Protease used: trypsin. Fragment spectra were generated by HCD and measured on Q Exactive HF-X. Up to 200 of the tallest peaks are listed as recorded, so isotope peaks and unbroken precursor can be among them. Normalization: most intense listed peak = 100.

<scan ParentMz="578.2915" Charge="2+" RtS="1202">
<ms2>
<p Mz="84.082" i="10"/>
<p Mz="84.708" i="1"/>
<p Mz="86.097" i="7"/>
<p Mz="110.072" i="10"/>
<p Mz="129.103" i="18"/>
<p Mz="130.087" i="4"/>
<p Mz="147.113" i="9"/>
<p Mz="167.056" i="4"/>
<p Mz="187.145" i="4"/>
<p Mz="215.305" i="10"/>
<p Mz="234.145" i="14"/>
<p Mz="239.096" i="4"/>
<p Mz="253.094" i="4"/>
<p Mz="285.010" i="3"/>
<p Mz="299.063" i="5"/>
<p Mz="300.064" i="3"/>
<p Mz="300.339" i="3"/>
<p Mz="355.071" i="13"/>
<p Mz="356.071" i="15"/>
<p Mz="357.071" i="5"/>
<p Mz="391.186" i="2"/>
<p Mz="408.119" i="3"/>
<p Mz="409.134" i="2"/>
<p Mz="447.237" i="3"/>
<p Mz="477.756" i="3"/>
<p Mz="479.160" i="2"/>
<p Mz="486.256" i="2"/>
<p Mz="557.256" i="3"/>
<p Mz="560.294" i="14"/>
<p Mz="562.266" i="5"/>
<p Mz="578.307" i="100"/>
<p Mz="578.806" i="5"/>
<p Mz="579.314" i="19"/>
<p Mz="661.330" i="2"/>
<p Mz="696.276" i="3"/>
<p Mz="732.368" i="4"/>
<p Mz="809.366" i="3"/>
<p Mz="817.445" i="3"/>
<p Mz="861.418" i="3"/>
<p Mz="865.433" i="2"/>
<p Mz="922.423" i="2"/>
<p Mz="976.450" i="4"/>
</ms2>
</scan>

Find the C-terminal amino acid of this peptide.
Lysine (K).

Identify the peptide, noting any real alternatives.
SNHENNLISK
Certainty: 99%

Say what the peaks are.
y1 147.113, y2 234.145, y7 817.445, y8++ 477.756, b6 696.276, b7 809.366, b8 922.423, y1-H2O 129.103, y1-NH3 130.087, imm K-NH3 84.082, imm L/I 86.097, imm H 110.072

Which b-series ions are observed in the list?
b6, b7 and b8.

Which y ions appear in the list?
y1, y2, y7 and y8.